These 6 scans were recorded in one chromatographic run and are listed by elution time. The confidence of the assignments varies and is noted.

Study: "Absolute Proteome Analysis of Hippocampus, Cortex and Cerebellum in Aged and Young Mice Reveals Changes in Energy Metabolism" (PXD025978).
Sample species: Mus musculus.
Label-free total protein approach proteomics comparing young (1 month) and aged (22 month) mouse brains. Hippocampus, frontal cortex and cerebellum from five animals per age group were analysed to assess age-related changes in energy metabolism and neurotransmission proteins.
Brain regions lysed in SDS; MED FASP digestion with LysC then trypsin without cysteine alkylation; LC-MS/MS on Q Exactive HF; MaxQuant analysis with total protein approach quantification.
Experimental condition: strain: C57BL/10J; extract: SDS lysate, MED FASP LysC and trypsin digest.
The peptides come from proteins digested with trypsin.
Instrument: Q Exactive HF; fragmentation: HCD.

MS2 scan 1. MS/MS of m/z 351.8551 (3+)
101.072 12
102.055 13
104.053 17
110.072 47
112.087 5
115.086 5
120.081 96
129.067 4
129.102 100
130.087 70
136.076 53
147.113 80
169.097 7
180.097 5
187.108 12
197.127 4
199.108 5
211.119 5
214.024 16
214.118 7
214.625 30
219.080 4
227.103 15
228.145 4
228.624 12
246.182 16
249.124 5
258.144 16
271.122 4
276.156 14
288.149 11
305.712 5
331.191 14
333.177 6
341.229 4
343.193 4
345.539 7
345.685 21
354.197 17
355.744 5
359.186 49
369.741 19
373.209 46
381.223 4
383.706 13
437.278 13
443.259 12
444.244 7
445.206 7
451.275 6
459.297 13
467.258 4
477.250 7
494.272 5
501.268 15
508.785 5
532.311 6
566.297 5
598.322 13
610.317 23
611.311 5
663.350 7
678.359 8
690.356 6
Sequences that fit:
#1 MRAPPGAPEK (0.99)
Theoretical neutral mass: 1052.5437 Da
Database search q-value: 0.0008
Taxon: Mus musculus
Stretches of unproven order: M1-R2
Fragment assignments:
101.072 12 int GA-28
102.055 13 immonium E
104.053 17 immonium M
110.072 47 ?
112.087 5 immonium R-17
115.086 5 ?
120.081 96 ?
129.067 4 int GA
129.102 100 y1-18
130.087 70 y1-17
136.076 53 ?
147.113 80 y1
169.097 7 int AP
180.097 5 b3^2+
187.108 12 y3^2+
197.127 4 ?
199.108 5 int PE-28
211.119 5 ?
214.024 16 ?
214.118 7 ?
214.625 30 ?
219.080 4 ?
227.103 15 int PE
228.145 4 int RA
228.624 12 b4^2+
246.182 16 ?
249.124 5 ?
258.144 16 y2-18
271.122 4 b2-17
276.156 14 y2
288.149 11 b2
305.712 5 ?
331.191 14 a3
333.177 6 ?
341.229 4 ?
343.193 4 ?
345.539 7 ?
345.685 21 ?
354.197 17 ?
355.744 5 ?
359.186 49 b3
369.741 19 ?
373.209 46 y3
381.223 4 ?
383.706 13 y8^2+
437.278 13 ?
443.259 12 ?
444.244 7 y4
445.206 7 ?
451.275 6 ?
459.297 13 ?
467.258 4 ?
477.250 7 ?
494.272 5 ?
501.268 15 y5
508.785 5 ?
532.311 6 ?
566.297 5 ?
598.322 13 y6
610.317 23 b6
611.311 5 ?
663.350 7 b7-18
678.359 8 ?
690.356 6 ?

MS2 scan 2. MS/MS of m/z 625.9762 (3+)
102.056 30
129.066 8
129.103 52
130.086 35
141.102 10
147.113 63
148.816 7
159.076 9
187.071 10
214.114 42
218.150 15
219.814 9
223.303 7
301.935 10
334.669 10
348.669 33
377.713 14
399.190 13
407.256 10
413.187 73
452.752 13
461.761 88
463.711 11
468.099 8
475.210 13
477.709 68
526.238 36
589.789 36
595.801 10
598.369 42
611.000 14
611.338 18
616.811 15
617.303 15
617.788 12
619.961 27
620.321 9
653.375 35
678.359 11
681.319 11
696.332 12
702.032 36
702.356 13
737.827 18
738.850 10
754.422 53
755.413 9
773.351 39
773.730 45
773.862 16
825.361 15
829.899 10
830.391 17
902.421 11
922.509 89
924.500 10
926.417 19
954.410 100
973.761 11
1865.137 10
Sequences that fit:
#1 RIHEGCEEPATHNALAK (0.99)
Theoretical neutral mass: 1874.9057 Da
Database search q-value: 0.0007
Stretches of unproven order: R1-H3, E4-C6, H12-N13
Fragment assignments:
102.056 30 immonium E
129.066 8 ?
129.103 52 y1-18
130.086 35 y1-17
141.102 10 ?
147.113 63 y1
148.816 7 ?
159.076 9 int EG-28
187.071 10 int EG
214.114 42 ?
218.150 15 y2
219.814 9 ?
223.303 7 ?
301.935 10 ?
334.669 10 ?
348.669 33 b6^2+
377.713 14 y7^2+
399.190 13 int EPAT
407.256 10 b3
413.187 73 b7^2+
452.752 13 y9-18^2+
461.761 88 y9^2+
463.711 11 ?
468.099 8 ?
475.210 13 ?
477.709 68 b8^2+
526.238 36 b9^2+
589.789 36 ?
595.801 10 ?
598.369 42 ?
611.000 14 ?
611.338 18 ?
616.811 15 ?
617.303 15 ?
617.788 12 ?
619.961 27 precursor-18^3+
620.321 9 ?
653.375 35 y6
678.359 11 ?
681.319 11 ?
696.332 12 b6
702.032 36 ?
702.356 13 ?
737.827 18 b13^2+
738.850 10 ?
754.422 53 y7
755.413 9 ?
773.351 39 b14^2+
773.730 45 ?
773.862 16 ?
825.361 15 b7
829.899 10 b15^2+
830.391 17 ?
902.421 11 ?
922.509 89 y9
924.500 10 ?
926.417 19 a8
954.410 100 b8
973.761 11 ?
1865.137 10 ?

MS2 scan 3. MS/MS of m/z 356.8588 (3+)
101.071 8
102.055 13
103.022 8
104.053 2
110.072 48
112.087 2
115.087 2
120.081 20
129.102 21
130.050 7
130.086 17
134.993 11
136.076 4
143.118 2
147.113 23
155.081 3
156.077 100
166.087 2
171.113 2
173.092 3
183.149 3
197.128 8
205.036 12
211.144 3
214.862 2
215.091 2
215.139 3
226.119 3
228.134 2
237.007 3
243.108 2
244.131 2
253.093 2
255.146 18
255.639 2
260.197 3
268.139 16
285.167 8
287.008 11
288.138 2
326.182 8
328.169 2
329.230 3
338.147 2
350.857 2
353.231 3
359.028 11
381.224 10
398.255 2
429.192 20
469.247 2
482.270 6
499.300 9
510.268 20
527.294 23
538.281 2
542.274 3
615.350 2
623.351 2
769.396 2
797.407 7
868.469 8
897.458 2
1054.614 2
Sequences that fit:
#1 QRLELCAVH (0.99)
Theoretical neutral mass: 1067.5546 Da
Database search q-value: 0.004
Taxon: Mus musculus
Stretches of unproven order: Q1-R2
Fragment assignments:
101.071 8 a1
102.055 13 immonium E
103.022 8 ?
104.053 2 ?
110.072 48 immonium H
112.087 2 immonium R-17
115.087 2 ?
120.081 20 ?
129.102 21 ?
130.050 7 ?
130.086 17 ?
134.993 11 ?
136.076 4 ?
143.118 2 int AV-28
147.113 23 ?
155.081 3 ?
156.077 100 y1
166.087 2 ?
171.113 2 int AV
173.092 3 ?
183.149 3 ?
197.128 8 ?
205.036 12 ?
211.144 3 ?
214.862 2 ?
215.091 2 ?
215.139 3 ?
226.119 3 ?
228.134 2 ?
237.007 3 ?
243.108 2 ?
244.131 2 ?
253.093 2 ?
255.146 18 y2
255.639 2 b4-17^2+
260.197 3 ?
268.139 16 b2-17
285.167 8 b2
287.008 11 ?
288.138 2 int LCA
326.182 8 y3
328.169 2 ?
329.230 3 ?
338.147 2 ?
350.857 2 precursor-18^3+
353.231 3 ?
359.028 11 ?
381.224 10 b3-17
398.255 2 b3
429.192 20 y4
469.247 2 ?
482.270 6 ?
499.300 9 a4
510.268 20 b4-17
527.294 23 b4
538.281 2 ?
542.274 3 y5
615.350 2 ?
623.351 2 b5-17
769.396 2 ?
797.407 7 ?
868.469 8 ?
897.458 2 ?
1054.614 2 ?

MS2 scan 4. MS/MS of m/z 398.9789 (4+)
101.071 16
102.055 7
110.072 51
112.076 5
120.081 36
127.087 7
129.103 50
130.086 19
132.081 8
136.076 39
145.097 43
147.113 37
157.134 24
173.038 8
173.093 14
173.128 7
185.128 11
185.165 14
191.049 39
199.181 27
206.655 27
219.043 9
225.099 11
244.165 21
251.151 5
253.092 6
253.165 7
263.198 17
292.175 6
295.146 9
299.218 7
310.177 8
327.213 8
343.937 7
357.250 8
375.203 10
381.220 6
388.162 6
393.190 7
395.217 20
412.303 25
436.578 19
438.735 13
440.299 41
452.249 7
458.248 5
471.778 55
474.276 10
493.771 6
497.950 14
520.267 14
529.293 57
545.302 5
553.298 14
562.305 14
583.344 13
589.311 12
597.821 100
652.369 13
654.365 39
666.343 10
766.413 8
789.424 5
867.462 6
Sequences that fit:
#1 LRGLIYSHVTAAYK with an M+1 precursor (0.99)
Theoretical neutral mass: 1590.8882 Da
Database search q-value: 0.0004
Taxon: Mus musculus
Stretches of unproven order: L1-G3
Fragment assignments:
101.071 16 ?
102.055 7 ?
110.072 51 immonium H
112.076 5 ?
120.081 36 ?
127.087 7 b2-17^2+
129.103 50 y1-18
130.086 19 y1-17
132.081 8 ?
136.076 39 immonium Y
145.097 43 ?
147.113 37 y1
157.134 24 ?
173.038 8 ?
173.093 14 ?
173.128 7 ?
185.128 11 ?
185.165 14 ?
191.049 39 ?
199.181 27 ?
206.655 27 ?
219.043 9 ?
225.099 11 ?
244.165 21 ?
251.151 5 ?
253.092 6 ?
253.165 7 b2-17
263.198 17 ?
292.175 6 ?
295.146 9 ?
299.218 7 a3
310.177 8 y2
327.213 8 b3
343.937 7 ?
357.250 8 ?
375.203 10 ?
381.220 6 y3
388.162 6 int YSH
393.190 7 ?
395.217 20 y7^2+
412.303 25 a4
436.578 19 ?
438.735 13 y8^2+
440.299 41 b4
452.249 7 y4
458.248 5 ?
471.778 55 ?
474.276 10 ?
493.771 6 ?
497.950 14 ?
520.267 14 y9^2+
529.293 57 ?
545.302 5 ?
553.298 14 y5
562.305 14 ?
583.344 13 ?
589.311 12 ?
597.821 100 ?
652.369 13 y6
654.365 39 ?
666.343 10 ?
766.413 8 ?
789.424 5 y7
867.462 6 ?

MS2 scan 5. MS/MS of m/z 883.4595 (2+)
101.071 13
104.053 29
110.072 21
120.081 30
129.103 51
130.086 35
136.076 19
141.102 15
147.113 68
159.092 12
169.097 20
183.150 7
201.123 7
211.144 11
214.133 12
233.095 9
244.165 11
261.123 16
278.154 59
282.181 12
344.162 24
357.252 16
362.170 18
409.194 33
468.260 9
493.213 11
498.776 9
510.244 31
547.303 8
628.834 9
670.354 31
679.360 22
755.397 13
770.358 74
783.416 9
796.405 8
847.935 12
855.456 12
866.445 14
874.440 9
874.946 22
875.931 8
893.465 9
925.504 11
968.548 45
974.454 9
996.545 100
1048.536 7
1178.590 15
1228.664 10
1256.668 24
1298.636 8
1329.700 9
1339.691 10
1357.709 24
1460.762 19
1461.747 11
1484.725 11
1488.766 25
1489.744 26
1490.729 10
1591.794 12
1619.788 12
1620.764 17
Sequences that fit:
#1 APLWMRQIPYTMMK (0.90)
Theoretical neutral mass: 1764.8878 Da
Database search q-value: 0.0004
Taxon: Mus musculus
Stretches of unproven order: M5-R6, Q7-I8
Fragment assignments:
101.071 13 immonium Q
104.053 29 immonium M
110.072 21 ?
120.081 30 ?
129.103 51 y1-18
130.086 35 y1-17
136.076 19 immonium Y
141.102 15 a2
147.113 68 y1
159.092 12 immonium W
169.097 20 b2
183.150 7 int PL-28
201.123 7 ?
211.144 11 int PL
214.133 12 ?
233.095 9 int TM
244.165 11 ?
261.123 16 y2-17
278.154 59 y2
282.181 12 b3
344.162 24 int PYT-18
357.252 16 ?
362.170 18 int PYT
409.194 33 y3
468.260 9 b4
493.213 11 y4-17
498.776 9 b8^2+
510.244 31 y4
547.303 8 b9^2+
628.834 9 b10^2+
670.354 31 b11-18^2+
679.360 22 b11^2+
755.397 13 b6
770.358 74 y6
783.416 9 ?
796.405 8 ?
847.935 12 y13^2+
855.456 12 ?
866.445 14 b7-17
874.440 9 precursor-18^2+
874.946 22 precursor-17^2+
875.931 8 ?
893.465 9 ?
925.504 11 ?
968.548 45 a8
974.454 9 ?
996.545 100 b8
1048.536 7 ?
1178.590 15 ?
1228.664 10 a10
1256.668 24 b10
1298.636 8 y10
1329.700 9 ?
1339.691 10 b11-18
1357.709 24 b11
1460.762 19 a12
1461.747 11 ?
1484.725 11 y11
1488.766 25 b12
1489.744 26 ?
1490.729 10 ?
1591.794 12 a13
1619.788 12 b13
1620.764 17 ?

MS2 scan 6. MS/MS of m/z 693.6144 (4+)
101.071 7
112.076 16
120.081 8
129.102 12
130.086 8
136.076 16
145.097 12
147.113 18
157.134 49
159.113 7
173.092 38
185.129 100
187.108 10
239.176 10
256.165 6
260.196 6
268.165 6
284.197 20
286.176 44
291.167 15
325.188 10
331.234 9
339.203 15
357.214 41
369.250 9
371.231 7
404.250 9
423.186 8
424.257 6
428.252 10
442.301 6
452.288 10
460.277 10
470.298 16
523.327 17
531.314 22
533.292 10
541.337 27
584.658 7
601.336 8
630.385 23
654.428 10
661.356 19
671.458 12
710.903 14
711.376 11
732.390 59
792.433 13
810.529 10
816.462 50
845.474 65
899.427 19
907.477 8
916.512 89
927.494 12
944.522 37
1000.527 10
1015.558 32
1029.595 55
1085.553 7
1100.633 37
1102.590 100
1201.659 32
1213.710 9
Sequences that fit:
#1 LGCEVLGVSVDSQFTHLAWINTPRK with an M+1 precursor (0.25)
Fragment assignments:
101.071 7 immonium Q
112.076 16 ?
120.081 8 immonium F
129.102 12 y1-18
130.086 8 y1-17
136.076 16 ?
145.097 12 ?
147.113 18 y1
157.134 49 ?
159.113 7 ?
173.092 38 ?
185.129 100 ?
187.108 10 ?
239.176 10 ?
256.165 6 ?
260.196 6 ?
268.165 6 ?
284.197 20 ?
286.176 44 ?
291.167 15 ?
325.188 10 ?
331.234 9 ?
339.203 15 ?
357.214 41 ?
369.250 9 ?
371.231 7 ?
404.250 9 ?
423.186 8 ?
424.257 6 ?
428.252 10 ?
442.301 6 ?
452.288 10 ?
460.277 10 ?
470.298 16 ?
523.327 17 ?
531.314 22 ?
533.292 10 ?
541.337 27 ?
584.658 7 ?
601.336 8 ?
630.385 23 ?
654.428 10 ?
661.356 19 ?
671.458 12 ?
710.903 14 ?
711.376 11 ?
732.390 59 ?
792.433 13 ?
810.529 10 ?
816.462 50 ?
845.474 65 ?
899.427 19 ?
907.477 8 y15^2+
916.512 89 ?
927.494 12 ?
944.522 37 ?
1000.527 10 y17^2+
1015.558 32 ?
1029.595 55 ?
1085.553 7 ?
1100.633 37 ?
1102.590 100 ?
1201.659 32 ?
1213.710 9 ?